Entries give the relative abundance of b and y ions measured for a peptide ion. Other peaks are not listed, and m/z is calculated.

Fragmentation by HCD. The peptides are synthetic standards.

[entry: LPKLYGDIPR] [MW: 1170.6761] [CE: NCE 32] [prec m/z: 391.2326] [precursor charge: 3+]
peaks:
m/z 136.589 intensidad 3 (y2 2+) | m/z 175.119 intensidad 32 (y1) | m/z 211.144 intensidad 3 (b2) | m/z 272.172 intensidad 65 (y2) | m/z 339.239 intensidad 31 (b3) | m/z 360.687 intensidad 1 (y6 2+)
m/z 385.256 intensidad 60 (y3) | m/z 452.323 intensidad 3 (b4) | m/z 481.277 intensidad 19 (y8 2+) | m/z 500.283 intensidad 11 (y4) | m/z 529.803 intensidad 17 (y9 2+) | m/z 557.304 intensidad 42 (y5)
m/z 615.386 intensidad 1 (b5) | m/z 720.367 intensidad 76 (y6) | m/z 787.435 intensidad 8 (b7) | m/z 833.452 intensidad 100 (y7) | m/z 961.547 intensidad 15 (y8)
$$$$

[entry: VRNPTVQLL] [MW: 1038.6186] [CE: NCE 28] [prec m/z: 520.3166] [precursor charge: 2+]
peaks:
m/z 132.102 intensidad 19 (y1) | m/z 245.186 intensidad 26 (y2) | m/z 256.177 intensidad 2 (b2) | m/z 284.664 intensidad 5 (b5 2+) | m/z 334.198 intensidad 3 (b6 2+) | m/z 370.220 intensidad 4 (b3)
m/z 373.245 intensidad 4 (y3) | m/z 398.227 intensidad 23 (b7 2+) | m/z 454.769 intensidad 12 (b8 2+) | m/z 467.272 intensidad 1 (b4) | m/z 568.320 intensidad 14 (b5) | m/z 667.389 intensidad 36 (b6)
m/z 795.447 intensidad 100 (b7) | m/z 908.531 intensidad 17 (b8)
$$$$

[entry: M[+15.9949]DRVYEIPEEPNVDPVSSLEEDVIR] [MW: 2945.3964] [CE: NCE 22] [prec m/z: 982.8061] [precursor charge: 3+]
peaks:
m/z 175.119 intensidad 4 (y1) | m/z 622.330 intensidad 45 (y11 2+) | m/z 639.787 intensidad 5 (b10 2+) | m/z 679.844 intensidad 10 (y12 2+) | m/z 760.384 intensidad 9 (y6) | m/z 794.869 intensidad 24 (b13 2+)
m/z 810.345 intensidad 11 (b6) | m/z 834.926 intensidad 65 (y15 2+) | m/z 852.383 intensidad 8 (b14 2+) | m/z 899.447 intensidad 6 (y16 2+) | m/z 923.429 intensidad 100 (b7) | m/z 960.500 intensidad 11 (y8)
m/z 1012.495 intensidad 66 (y18 2+) | m/z 1047.532 intensidad 23 (y9) | m/z 1149.525 intensidad 12 (b9) | m/z 1243.653 intensidad 43 (y11) | m/z 1278.567 intensidad 46 (b10) | m/z 1358.680 intensidad 28 (y12)
m/z 1703.758 intensidad 6 (b14)
$$$$

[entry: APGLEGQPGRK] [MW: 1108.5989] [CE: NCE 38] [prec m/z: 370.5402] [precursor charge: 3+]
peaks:
m/z 147.113 intensidad 31 (y1) | m/z 169.097 intensidad 28 (b2) | m/z 229.148 intensidad 18 (y4 2+) | m/z 360.235 intensidad 20 (y3) | m/z 457.288 intensidad 100 (y4) | m/z 471.262 intensidad 17 (y9 2+)
m/z 642.368 intensidad 19 (y6) | m/z 771.411 intensidad 30 (y7)
$$$$

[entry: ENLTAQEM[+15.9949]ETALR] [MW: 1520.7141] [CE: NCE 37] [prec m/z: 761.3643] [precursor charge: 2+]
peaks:
m/z 175.119 intensidad 35 (y1) | m/z 244.093 intensidad 100 (b2) | m/z 288.203 intensidad 10 (y2) | m/z 357.177 intensidad 14 (b3) | m/z 359.240 intensidad 20 (y3) | m/z 458.225 intensidad 3 (b4)
m/z 460.288 intensidad 28 (y4) | m/z 529.262 intensidad 1 (b5) | m/z 589.330 intensidad 20 (y5) | m/z 736.366 intensidad 16 (y6) | m/z 865.408 intensidad 25 (y7) | m/z 993.467 intensidad 22 (y8)
m/z 1064.504 intensidad 29 (y9) | m/z 1165.552 intensidad 20 (y10) | m/z 1278.636 intensidad 2 (y11)
$$$$